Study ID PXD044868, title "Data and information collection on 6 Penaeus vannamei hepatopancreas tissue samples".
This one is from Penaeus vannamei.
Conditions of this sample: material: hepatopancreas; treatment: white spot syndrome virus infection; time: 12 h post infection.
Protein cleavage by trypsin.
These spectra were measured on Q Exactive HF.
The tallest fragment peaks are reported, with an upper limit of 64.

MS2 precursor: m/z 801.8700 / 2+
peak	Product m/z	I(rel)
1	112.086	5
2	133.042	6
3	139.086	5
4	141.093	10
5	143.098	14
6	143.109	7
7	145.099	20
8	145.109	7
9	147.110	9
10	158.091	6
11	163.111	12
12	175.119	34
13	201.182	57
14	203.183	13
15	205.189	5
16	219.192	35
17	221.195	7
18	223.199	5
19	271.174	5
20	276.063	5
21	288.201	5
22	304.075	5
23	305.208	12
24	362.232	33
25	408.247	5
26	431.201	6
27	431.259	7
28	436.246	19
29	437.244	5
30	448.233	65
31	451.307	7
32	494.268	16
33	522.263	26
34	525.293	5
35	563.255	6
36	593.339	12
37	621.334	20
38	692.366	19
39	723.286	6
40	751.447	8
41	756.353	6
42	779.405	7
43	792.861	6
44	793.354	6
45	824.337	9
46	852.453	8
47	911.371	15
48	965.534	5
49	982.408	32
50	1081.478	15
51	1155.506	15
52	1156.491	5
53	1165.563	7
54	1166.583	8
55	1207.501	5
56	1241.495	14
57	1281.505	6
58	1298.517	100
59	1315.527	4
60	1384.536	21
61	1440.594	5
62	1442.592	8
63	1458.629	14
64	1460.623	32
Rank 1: (itraq8)-GC(cam)VASTC(cam)DC(cam)LR (near certain)
Elemental formula: C55[13C]7H107N20[15N]O22S3 | Precursor error: -0.8 ppm | Protein match: Putative hemocytin (C7M84_019118, A0A3R7P7D5) | Organism: Penaeus vannamei | Neutral mass: 1601.725 Da | Stretches of unproven order: none
Annotated peaks: 112.09 -> Imm-R-NH3; 133.04 -> Imm-C(cam); 158.09 -> y(1)-NH3; 175.12 -> y(1); 271.17 -> y(2)-NH3; 276.06 -> C(cam)D internal; 288.20 -> y(2); 362.23 -> b(1); 431.20 -> y(3)-NH3; 448.23 -> y(3); 494.27 -> a(2); 522.26 -> b(2); 563.26 -> y(4); 593.34 -> a(3); 621.33 -> b(3); 692.37 -> b(4); 723.29 -> y(5); 779.41 -> b(5); 792.86 -> p-H2O 2+; 793.35 -> p-NH3 2+; 824.34 -> y(6); 911.37 -> y(7); 982.41 -> y(8); 1081.48 -> y(9); 1155.51 -> b(8); 1241.50 -> y(10); 1315.53 -> b(9)